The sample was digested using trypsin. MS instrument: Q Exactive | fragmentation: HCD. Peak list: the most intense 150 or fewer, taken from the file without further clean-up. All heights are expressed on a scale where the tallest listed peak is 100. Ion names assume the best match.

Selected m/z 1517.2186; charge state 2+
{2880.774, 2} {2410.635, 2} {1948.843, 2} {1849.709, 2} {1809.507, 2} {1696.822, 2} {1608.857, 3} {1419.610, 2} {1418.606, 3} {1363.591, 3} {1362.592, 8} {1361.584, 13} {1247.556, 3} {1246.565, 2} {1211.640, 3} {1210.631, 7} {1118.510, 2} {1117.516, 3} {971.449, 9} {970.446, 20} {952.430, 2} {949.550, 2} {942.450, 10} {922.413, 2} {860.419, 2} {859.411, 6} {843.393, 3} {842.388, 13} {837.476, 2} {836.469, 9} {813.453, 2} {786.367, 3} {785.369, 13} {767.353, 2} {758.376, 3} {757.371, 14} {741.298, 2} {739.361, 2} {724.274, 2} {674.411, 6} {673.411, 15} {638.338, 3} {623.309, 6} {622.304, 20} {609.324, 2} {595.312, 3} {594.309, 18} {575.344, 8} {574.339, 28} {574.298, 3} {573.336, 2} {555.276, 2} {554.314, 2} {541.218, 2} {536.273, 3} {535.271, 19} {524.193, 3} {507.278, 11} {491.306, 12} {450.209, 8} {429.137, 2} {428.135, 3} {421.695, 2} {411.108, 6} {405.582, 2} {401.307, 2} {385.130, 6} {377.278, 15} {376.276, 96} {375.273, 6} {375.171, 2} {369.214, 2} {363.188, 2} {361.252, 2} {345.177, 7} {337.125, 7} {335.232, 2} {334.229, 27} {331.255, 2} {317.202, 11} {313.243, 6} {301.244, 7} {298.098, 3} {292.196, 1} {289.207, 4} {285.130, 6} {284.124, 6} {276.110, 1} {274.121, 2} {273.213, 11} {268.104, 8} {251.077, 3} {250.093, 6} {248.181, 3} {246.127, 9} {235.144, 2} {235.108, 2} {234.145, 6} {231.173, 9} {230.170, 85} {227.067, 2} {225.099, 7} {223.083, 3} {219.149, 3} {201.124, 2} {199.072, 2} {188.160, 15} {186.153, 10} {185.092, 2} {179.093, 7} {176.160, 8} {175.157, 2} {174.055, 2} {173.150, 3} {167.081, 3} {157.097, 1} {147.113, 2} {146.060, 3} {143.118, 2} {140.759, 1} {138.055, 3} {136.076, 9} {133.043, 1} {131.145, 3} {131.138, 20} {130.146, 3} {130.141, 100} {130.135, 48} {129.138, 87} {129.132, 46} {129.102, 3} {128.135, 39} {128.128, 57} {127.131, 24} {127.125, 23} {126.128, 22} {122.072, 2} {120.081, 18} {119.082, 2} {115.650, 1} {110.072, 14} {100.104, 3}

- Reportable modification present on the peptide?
  Yes, namely a TMT 6/10/11-plex tag on the N-terminus, dioxidation on W2, carbamidomethylation on C15, oxidation on M19 and a TMT 6/10/11-plex tag on K21.

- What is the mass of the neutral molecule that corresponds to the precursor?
  With 1.00728 as the proton mass, (m/z − 1.00728) × 2 = 3032.423 Da.

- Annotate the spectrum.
  y1+ +K(tmt) 376.276
y2+ +D 491.306
y3+ +M(ox) 638.338
b1+ +(tmt)-S 317.202
b2+ +W(diox) 535.271
b3+ +S 622.304
b4+ +Y 785.369
b5+ +G 842.388
b6+ +Q 970.446
b7+ +F 1117.516
b8+ +E 1246.565
b9+ +D 1361.584
b10+ +G 1418.606
y3-CH4SO+ 574.339
y4-CH4SO+ 673.411
y5-CH4SO+ 836.469
y6-CH4SO+ 949.550
y8-CH4SO+ 1210.631
y12-CH4SO+ 1608.857
b4-H2O+ 767.353
b6-H2O+ 952.430
a1+ 289.207
a2+ 507.278
a3+ 594.309
a4+ 757.371
a6+ 942.450
TC(cam)L internal 375.171
imm F 120.081
imm C(cam) 133.043
imm Y 136.076
cleaved tag 230.170
reporter 126.128
reporter 127.125
reporter 127.131
reporter 128.128
reporter 128.135
reporter 129.132
reporter 129.138
reporter 130.135
reporter 130.141
reporter 130.146
reporter 131.138
reporter 131.145
cleaved tag M+1 231.173
y1+ M+1 377.278
b2+ M+1 536.273
y3-CH4SO+ M+1 575.344
a3+ M+1 595.312
b3+ M+1 623.309
y4-CH4SO+ M+1 674.411
a4+ M+1 758.376
b4+ M+1 786.367
y5-CH4SO+ M+1 837.476
b5+ M+1 843.393
b6+ M+1 971.449
b7+ M+1 1118.510
y8-CH4SO+ M+1 1211.640
b9+ M+1 1362.592
b9+ M+2 1363.591
b10+ M+1 1419.610

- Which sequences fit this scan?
  (tmt)-SW(diox)SYGQFEDGILDTC(cam)LYVM(ox)DK(tmt) - 90%

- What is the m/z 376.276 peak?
  At m/z 376.276: y1+, corresponding to the last residue (K), charge 1+.

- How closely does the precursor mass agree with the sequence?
  From the calculated m/z, 1517.2167, an error of +1.2 ppm follows.